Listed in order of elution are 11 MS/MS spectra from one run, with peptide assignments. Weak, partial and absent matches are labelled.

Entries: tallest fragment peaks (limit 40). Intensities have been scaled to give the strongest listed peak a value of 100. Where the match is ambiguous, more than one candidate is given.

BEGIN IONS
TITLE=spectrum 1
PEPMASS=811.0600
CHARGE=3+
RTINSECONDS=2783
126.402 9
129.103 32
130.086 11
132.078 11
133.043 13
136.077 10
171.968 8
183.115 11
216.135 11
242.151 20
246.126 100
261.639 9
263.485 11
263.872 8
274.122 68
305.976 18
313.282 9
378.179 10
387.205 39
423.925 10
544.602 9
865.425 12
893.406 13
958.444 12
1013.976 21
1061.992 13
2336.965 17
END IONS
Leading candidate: C(+57.02)LLQIQASSGESKYTGTLDC(+57.02)AK as its M+1 isotope
Assignment confidence: 0.55
Other contenders: other (confidence 0.45)
Annotation: y1-H2O+ = 129.10, y1-NH3+ = 130.09, a1+ = 133.04, imm Y = 136.08, int. SK = 216.14, int. LQ = 242.15, a2+ = 246.13, b2+ = 274.12, y3+ = 378.18, b3+ = 387.21, y8+ = 865.43, y17-NH3++ = 893.41, y18++ = 958.44, y19-NH3++ = 1013.98

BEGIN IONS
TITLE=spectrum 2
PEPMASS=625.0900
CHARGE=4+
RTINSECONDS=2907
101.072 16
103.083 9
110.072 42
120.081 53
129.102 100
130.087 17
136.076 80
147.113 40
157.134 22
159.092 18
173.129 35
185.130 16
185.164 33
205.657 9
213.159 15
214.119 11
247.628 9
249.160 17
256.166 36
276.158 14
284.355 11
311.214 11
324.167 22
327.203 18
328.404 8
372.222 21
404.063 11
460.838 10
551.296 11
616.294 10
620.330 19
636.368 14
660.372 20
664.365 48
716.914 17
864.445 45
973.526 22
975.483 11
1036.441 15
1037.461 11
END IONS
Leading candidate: SVHVAGLSWVKPGSVQPFSKEEK as its M+1 isotope
Assignment confidence: 0.90
Bond coverage: 6 of 22
Protein: AKT-interacting protein (AKTIP, Q9H8T0)
Annotation: imm Q = 101.07, imm H = 110.07, imm F = 120.08, y1-H2O+ = 129.10, y1-NH3+ = 130.09, y1+ = 147.11, imm W = 159.09, y2+ = 276.16, b3+ = 324.17, b6+ = 551.30, y5+ = 620.33, y7+ = 864.45, y17++ = 973.53, y8-NH3+ = 975.48

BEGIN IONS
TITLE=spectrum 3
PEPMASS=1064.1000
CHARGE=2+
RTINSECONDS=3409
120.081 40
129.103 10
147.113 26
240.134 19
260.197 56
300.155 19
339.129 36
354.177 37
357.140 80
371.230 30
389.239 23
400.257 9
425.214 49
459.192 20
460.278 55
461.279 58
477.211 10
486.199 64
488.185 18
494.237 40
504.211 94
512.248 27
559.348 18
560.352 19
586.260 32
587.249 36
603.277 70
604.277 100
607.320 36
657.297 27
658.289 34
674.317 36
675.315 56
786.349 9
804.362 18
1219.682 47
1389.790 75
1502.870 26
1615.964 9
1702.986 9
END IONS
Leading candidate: (+26.02)-VNNASLIGLGYTQTLRPGVK
Assignment confidence: 0.40
Other contenders: other (confidence 0.60)
Annotation: y1-H2O+ = 129.10, y1+ = 147.11, b2+ = 240.13, b3+ = 354.18, int. SLIG = 371.23, y4+ = 400.26, b4+ = 425.21, b5-H2O+ = 494.24, b5+ = 512.25, b6-H2O+ = 607.32, y11+ = 1219.68, y13+ = 1389.79, y14+ = 1502.87, y15+ = 1615.96, y16+ = 1702.99

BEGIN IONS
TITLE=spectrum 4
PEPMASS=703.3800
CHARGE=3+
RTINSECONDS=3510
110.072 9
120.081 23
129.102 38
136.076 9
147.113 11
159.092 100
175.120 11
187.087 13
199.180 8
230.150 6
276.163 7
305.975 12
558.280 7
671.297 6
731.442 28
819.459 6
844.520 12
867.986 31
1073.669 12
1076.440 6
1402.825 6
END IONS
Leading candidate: EGWPSSAYGVTKIGVTVLSR as its M+1 isotope
Assignment confidence: 0.90
Bond coverage: 6 of 19
Protein: Carbonyl reductase [NADPH] 1 (CBR1, P16152)
Annotation: imm Y = 136.08, imm W = 159.09, y1+ = 175.12, int. TK = 230.15, y7+ = 731.44, y16++ = 819.46, y8+ = 844.52, y17++ = 867.99, y10+ = 1073.67

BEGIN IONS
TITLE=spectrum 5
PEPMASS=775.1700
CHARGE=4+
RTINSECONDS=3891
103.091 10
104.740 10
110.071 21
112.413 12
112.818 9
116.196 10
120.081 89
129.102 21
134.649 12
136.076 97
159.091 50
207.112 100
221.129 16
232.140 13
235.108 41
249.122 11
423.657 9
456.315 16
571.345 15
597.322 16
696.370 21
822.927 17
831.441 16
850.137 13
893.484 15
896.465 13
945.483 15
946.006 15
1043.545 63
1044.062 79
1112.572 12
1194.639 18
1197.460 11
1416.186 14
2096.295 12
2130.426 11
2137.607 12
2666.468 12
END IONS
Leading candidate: AYSPELIVHPVLDSPNAVHEVEKWLPR as its M+2 isotope
Assignment confidence: 0.90
Bond coverage: 6 of 26
Protein: ATP-dependent (S)-NAD(P)H-hydrate dehydratase (NAXD, Q8IW45)
Annotation: imm H = 110.07, imm Y = 136.08, imm W = 159.09, a2+ = 207.11, b2+ = 235.11, y9++ = 597.32, y14-NH3++ = 822.93, y14++ = 831.44, y22+++ = 850.14, y16++ = 945.48, y18++ = 1043.55

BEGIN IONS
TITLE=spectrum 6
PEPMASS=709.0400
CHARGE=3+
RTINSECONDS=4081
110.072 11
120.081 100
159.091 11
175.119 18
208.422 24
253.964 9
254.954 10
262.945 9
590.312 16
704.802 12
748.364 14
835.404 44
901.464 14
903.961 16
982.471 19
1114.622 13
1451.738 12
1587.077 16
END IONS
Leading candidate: LGFGGLRAEQLFSSALC(+57.02)AAR as its M+1 isotope
Assignment confidence: 0.90
Bond coverage: 6 of 19
Protein: Chronophin (PDXP, Q96GD0)
Annotation: imm F = 120.08, y1+ = 175.12, y5+ = 590.31, y7+ = 748.36, y8+ = 835.40, y17++ = 903.96, y9+ = 982.47

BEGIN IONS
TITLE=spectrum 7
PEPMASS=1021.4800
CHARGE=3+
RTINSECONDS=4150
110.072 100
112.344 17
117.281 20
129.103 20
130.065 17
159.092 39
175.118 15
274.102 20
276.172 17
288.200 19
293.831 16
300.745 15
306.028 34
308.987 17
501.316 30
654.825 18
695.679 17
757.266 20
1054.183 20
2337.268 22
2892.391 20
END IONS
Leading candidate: SADVEKLADELHMPSLPEMM(+15.99)FGDNVLR as its M+2 isotope
Assignment confidence: 0.20
Other contenders: SADVEKLADELHMPSLPEM(+15.99)MFGDNVLR as its M+2 isotope (confidence 0.20); SADVEKLADELHM(+15.99)PSLPEMMFGDNVLR as its M+2 isotope (confidence 0.15); other (confidence 0.45)
Same sequence; the site is what is uncertain.
Annotation, taking the likeliest candidate: imm H = 110.07, y1+ = 175.12, b3+ = 274.10, y2+ = 288.20, y4+ = 501.32, b12++ = 654.83

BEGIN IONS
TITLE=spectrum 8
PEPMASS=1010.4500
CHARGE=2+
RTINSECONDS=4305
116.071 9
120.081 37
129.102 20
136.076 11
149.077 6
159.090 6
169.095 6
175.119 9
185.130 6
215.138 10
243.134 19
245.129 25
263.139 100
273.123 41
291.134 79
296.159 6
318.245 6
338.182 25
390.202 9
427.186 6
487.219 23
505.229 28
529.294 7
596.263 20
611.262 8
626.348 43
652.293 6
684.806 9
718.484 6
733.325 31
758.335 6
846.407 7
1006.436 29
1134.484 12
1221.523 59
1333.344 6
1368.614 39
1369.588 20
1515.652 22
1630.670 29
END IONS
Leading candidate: (+42.01)-TFVDFFSQC(+57.02)LHEEYR
Assignment confidence: 0.85
Other contenders: other (confidence 0.15)
Bond coverage: 12 of 14
Protein: Very-long-chain 3-oxoacyl-CoA reductase (HSD17B12, Q53GQ0)
Annotation: a1+ = 116.07, imm F = 120.08, imm Y = 136.08, y1+ = 175.12, a2+ = 263.14, b2-H2O+ = 273.12, b2+ = 291.13, y2+ = 338.18, b3+ = 390.20, b4-H2O+ = 487.22, b4+ = 505.23, y4+ = 596.26, y9++ = 611.26, b5+ = 652.29, y10++ = 684.81, y5+ = 733.33, y11++ = 758.34, y6+ = 846.41, y7+ = 1006.44, y8+ = 1134.48, y9+ = 1221.52, y10+ = 1368.61, y11+ = 1515.65, y12+ = 1630.67

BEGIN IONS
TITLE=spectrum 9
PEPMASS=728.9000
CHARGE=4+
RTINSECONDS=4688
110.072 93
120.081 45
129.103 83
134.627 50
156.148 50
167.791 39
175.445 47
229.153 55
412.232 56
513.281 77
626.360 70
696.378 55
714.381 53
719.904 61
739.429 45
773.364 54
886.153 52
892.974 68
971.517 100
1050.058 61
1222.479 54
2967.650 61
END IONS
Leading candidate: VPTMALTVGVGTVMDAREVMILITGAHK as its M+2 isotope
Assignment confidence: 0.60
Other contenders: other (confidence 0.40)
Annotation: imm H = 110.07, y1-H2O+ = 129.10, y4+ = 412.23, y5+ = 513.28, y6+ = 626.36, b7-H2O+ = 696.38, b7+ = 714.38, y13++ = 719.90, y18++ = 971.52

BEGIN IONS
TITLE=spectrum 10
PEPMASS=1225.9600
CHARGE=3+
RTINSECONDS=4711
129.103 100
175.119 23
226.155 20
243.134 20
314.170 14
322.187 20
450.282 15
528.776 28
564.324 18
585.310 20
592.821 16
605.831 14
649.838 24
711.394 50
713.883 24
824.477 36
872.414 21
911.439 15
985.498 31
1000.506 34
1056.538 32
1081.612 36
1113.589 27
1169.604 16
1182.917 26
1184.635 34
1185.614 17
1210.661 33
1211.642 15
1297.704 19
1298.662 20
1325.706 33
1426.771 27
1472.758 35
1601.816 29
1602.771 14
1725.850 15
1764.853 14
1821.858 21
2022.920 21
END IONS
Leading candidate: KPPTFGDASVIALELLNSGYEFDEGSIIFNKFR as its M+1 isotope
Assignment confidence: 0.50
Other contenders: KPPTFGDASVIALELLN(+0.98)SGYEFDEGSIIFNKFR (confidence 0.45)
The 1 Da shift has two readings: isotope or deamidation.
Protein: ATP synthase F(1) complex subunit gamma, mitochondrial (ATP5F1C, P36542)
Annotation, taking the likeliest candidate: y1+ = 175.12, b2+ = 226.16, int. LE = 243.13, int. ALE = 314.17, y2+ = 322.19, y3+ = 450.28, y4+ = 564.32, b12++ = 592.82, y10++ = 605.83, y5+ = 711.39, b14++ = 713.88, y6+ = 824.48, y15++ = 911.44, b10+ = 1000.51, y9+ = 1081.61, b11+ = 1113.59, b12+ = 1184.64, y10+ = 1210.66, b13+ = 1297.70, y11+ = 1325.71, b14+ = 1426.77, y12+ = 1472.76, y13+ = 1601.82, y14+ = 1764.85, y15+ = 1821.86, y17+ = 2022.92

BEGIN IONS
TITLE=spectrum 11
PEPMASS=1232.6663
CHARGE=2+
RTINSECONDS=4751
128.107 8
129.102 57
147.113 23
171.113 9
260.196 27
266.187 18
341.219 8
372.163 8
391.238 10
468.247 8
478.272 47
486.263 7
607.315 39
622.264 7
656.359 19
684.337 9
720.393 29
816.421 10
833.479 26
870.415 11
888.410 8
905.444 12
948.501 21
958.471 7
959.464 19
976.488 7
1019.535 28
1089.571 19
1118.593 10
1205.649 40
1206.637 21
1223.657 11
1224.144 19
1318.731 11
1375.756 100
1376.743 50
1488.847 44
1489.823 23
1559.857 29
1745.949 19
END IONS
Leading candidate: (+42.01)-LKGYTNWAIGLSVADLIESMLK
Assignment confidence: 0.80
Other contenders: LK(+42.01)GYTNWAIGLSVADLIESMLK (confidence 0.05)
Same sequence; the site is what is uncertain.
Protein: L-lactate dehydrogenase B chain (LDHB, P07195)
Annotation, taking the likeliest candidate: a1+ = 128.11, y1-H2O+ = 129.10, y1+ = 147.11, int. IG = 171.11, y2+ = 260.20, b2-H2O+ = 266.19, b3+ = 341.22, y3+ = 391.24, y4+ = 478.27, b4-H2O+ = 486.26, y5+ = 607.32, y6+ = 720.39, b15++ = 816.42, y7+ = 833.48, b7-NH3+ = 888.41, b7+ = 905.44, y8+ = 948.50, b8-H2O+ = 958.47, b8-NH3+ = 959.46, b8+ = 976.49, y9+ = 1019.54, b9+ = 1089.57, y10+ = 1118.59, y11+ = 1205.65, precursor-H2O++ = 1223.66, precursor-NH3++ = 1224.14, y12+ = 1318.73, y13+ = 1375.76, y14+ = 1488.85, y15+ = 1559.86, y16+ = 1745.95

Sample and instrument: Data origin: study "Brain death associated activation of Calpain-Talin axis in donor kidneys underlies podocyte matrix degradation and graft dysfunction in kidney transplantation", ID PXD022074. Taxonomy: Homo sapiens. The sample: run type: fraction series; material: kidney cortex biopsy, pooled; fraction: gel slice 17. The digest was prepared with trypsin. MS instrument: Q Exactive HF.